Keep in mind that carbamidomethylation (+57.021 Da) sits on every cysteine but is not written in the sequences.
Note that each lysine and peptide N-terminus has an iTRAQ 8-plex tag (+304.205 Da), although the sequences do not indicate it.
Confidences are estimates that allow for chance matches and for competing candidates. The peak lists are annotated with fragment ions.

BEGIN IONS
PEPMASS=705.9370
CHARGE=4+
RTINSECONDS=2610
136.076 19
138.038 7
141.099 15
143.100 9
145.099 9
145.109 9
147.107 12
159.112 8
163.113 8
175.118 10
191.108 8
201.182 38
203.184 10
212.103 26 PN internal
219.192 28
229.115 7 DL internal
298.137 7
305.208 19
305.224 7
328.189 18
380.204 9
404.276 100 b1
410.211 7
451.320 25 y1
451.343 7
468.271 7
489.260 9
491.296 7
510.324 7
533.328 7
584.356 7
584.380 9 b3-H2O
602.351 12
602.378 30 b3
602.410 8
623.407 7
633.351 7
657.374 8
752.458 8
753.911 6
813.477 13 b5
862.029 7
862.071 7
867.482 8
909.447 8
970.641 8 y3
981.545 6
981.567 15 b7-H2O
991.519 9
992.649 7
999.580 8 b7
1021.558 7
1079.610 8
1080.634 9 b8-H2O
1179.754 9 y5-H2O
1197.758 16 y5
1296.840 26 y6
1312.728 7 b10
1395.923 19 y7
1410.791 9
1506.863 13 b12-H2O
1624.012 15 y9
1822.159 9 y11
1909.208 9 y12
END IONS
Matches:
#1 VPTPNVSVVDLVVQVSKK: almost certain, 99%
Formula: C107[13C]21H222N31[15N]3O35 | Monoisotopic mass: 2819.7252 Da | Bonds covered: 12 of 17 | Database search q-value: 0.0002 | Source protein: Glyceraldehyde-3-phosphate dehydrogenase (F8UX79) | Residues: 304-321 | Neutral mass: 2819.719 Da | Order taken from the database: P2-T3, P4-N5, Q14-V15, S16-K17

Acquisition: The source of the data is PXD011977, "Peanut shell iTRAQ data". The sample was obtained from Arachis hypogaea. Recorded for this sample: run type: fraction series; material: shell; extract: high-pH reversed-phase peptide fraction; itraq channels: mixed treatment conditions. Protease for the digest: trypsin. The instrument used was TripleTOF 5600.